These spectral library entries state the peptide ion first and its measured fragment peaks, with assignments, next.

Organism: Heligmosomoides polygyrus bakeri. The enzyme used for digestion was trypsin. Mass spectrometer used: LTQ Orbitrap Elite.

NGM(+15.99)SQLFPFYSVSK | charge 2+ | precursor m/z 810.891
159.0902   590
172.0716   781 (b(2))
230.0769   1798
234.1434   1848 (y(2))
243.1120   922
255.1084   646 (b(3)-CH4SO)
284.1251   576
302.0815   1381 (b(3)-NH3)
317.1395   1135
319.1065   3281 (b(3))
333.2121   674 (y(3))
371.1665   744
388.1314   738 (b(4)-H2O)
406.1394   939 (b(4))
420.2396   2279 (y(4))
430.2053   626
499.1623   901
534.1958   734 (b(5))
583.3040   1099 (y(5))
599.3182   633 (y(10)-H2O^2)
612.2408   822
630.2547   945 (b(6)-NH3)
640.4156   629
647.2822   1015 (b(6))
651.8401   2776 (y(11)^2)
695.3549   728
697.4344   2384
730.3687   702 (y(6))
778.8956   565 (parent-CH4SO^2)
794.3510   568 (b(7))
827.4300   10000 (y(7))
911.5689   756
974.4980   6401 (y(8))
991.4877   587
1055.6234   707
1087.5824   3313 (y(9))
1205.6193   618
1215.6370   955 (y(10))
1264.4799   664
1302.6716   4258 (y(11))
Confidence in the match: 99%

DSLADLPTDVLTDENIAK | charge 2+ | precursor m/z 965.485
201.1229   357 (y(2)-NH3)
203.0660   489 (b(2))
218.1497   446 (y(2))
270.1433   283
272.1603   208 (internal-SLA)
288.1558   224 (a(3))
298.1395   2350 (b(3)-H2O)
300.1550   1299 (internal-LAD)
316.1502   2112 (b(3))
369.1767   426 (b(4)-H2O)
387.1872   1498 (b(4))
413.1948   510
415.1818   477
431.1770   207
445.2772   302 (y(4))
456.2136   402
484.2036   1260 (b(5)-H2O)
502.2145   3337 (b(5))
526.2834   218 (internal-PTDVL)
570.2787   472
574.3203   437 (y(5))
587.3041   696 (a(6))
597.2883   696 (b(6)-H2O)
615.2988   1333 (b(6))
658.3414   1509 (y(12)^2)
689.3466   414 (y(6))
714.8830   613 (y(13)^2)
790.3945   994 (y(7))
903.4785   1171 (y(8))
985.4448   278
1002.5469   517 (y(9))
1098.5304   444
1117.5709   441 (y(10))
1169.5662   219
1218.6219   574 (y(11))
1297.6599   562 (y(12)-H2O)
1315.6720   10000 (y(12))
1428.7578   792 (y(13))
1543.7853   919 (y(14))
1614.8246   346 (y(15))
Confidence in the match: 99%

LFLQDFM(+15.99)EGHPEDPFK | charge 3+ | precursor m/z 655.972
120.0799   4248 (imm(F))
129.1013   796 (y(1)-H2O)
147.1121   1680 (y(1))
173.1247   6123
201.1229   2712
233.1642   10000 (a(2))
242.1492   1348 (internal-LQ)
245.1251   670
261.1592   6587 (b(2))
294.1796   743 (y(2))
302.1711   569
355.1976   536
357.1749   762 (internal-LQD)
374.2331   657
391.2333   6592 (y(3))
494.2938   575
510.1710   915
569.2685   652
646.8511   704
675.2936   1373 (y(11)^2)
700.8121   1030
732.3354   5483
756.3278   1106
764.8355   759 (y(13)-CH4SO^2)
788.3264   3552 (y(13)-NH3^2)
796.8371   3054 (y(13)^2)
807.4608   1133
821.3805   1493 (y(14)-CH4SO^2)
835.8587   609
853.3793   4590 (y(14)^2)
926.4244   1534
938.5021   1560
974.4025   690
1009.5328   1296
1055.4800   538 (y(9))
1074.3805   836
1110.5848   3806
1202.4683   720
1315.5244   848
1464.6052   570 (y(12))
Confidence in the match: 99%

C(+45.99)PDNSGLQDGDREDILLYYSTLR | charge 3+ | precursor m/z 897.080
171.1258   997
199.1357   881
213.0951   1063
219.0618   2296 (a(2))
247.0569   933 (b(2))
327.1420   1011
362.0842   1882 (b(3))
476.1957   2205
563.1594   1187 (b(5))
639.3462   2057 (y(5))
666.2820   1294
707.8019   2068
716.8071   1292
771.4203   1379 (y(12)^2)
774.7866   1609 (b(14)^2)
802.4124   3796 (y(6))
831.3303   1531 (b(15)^2)
841.4092   3198
847.4130   9736 (y(22)^3)
857.4460   4563 (y(14)^2)
878.8650   1309 (b(16)-H2O^2)
880.7499   1368
885.4011   1447
887.8787   1646 (b(16)^2)
891.4034   7222 (parent-NH3^3)
895.4180   10000
914.9578   2028 (y(15)^2)
915.4835   4041
944.4101   889 (b(17)^2)
978.9866   4734 (y(16)^2)
996.5407   1571
1028.5797   1594 (y(8))
1035.5266   2112 (y(17)^2)
1064.0398   8906 (y(18)^2)
1107.5553   6729 (y(19)^2)
1140.5999   2196
1156.0692   858 (y(20)-NH3^2)
1164.5759   5063 (y(20)^2)
1213.0787   1243 (y(21)-H2O^2)
1222.0908   6191 (y(21)^2)
Confidence in the match: 99%

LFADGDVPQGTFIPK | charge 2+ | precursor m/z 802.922
120.0800   2874 (imm(F))
129.1012   461 (y(1)-H2O)
147.1122   521 (y(1))
219.1127   434 (internal-FA)
226.1385   975
233.1645   8296 (a(2))
244.1627   6025 (y(2))
261.1595   6479 (b(2))
272.1242   395 (internal-GDV)
288.0918   676
332.1963   1296 (b(3))
334.1379   769 (internal-FAD)
357.2312   852
359.1237   1816
384.1907   475 (internal-PQGT)
387.1583   547
407.1561   470
430.1958   553
444.2537   990 (y(8)^2)
447.2235   884 (b(4))
458.1880   688
504.2955   579
506.1886   786
531.2580   922 (internal-PQGTF)
601.2619   505 (b(6)-H2O)
605.2769   753
616.3472   756
619.2725   1338 (b(6))
644.3412   3276 (internal-PQGTFI)
662.3885   637 (y(6))
690.3465   596 (a(7))
718.3413   710 (b(7))
887.4990   10000 (y(8))
938.4595   1359
986.5679   1414 (y(9))
1085.5259   392
1101.5629   734
1158.6157   1438 (y(11))
1273.6428   1915 (y(12))
1344.6796   2856 (y(13))
Confidence in the match: 99%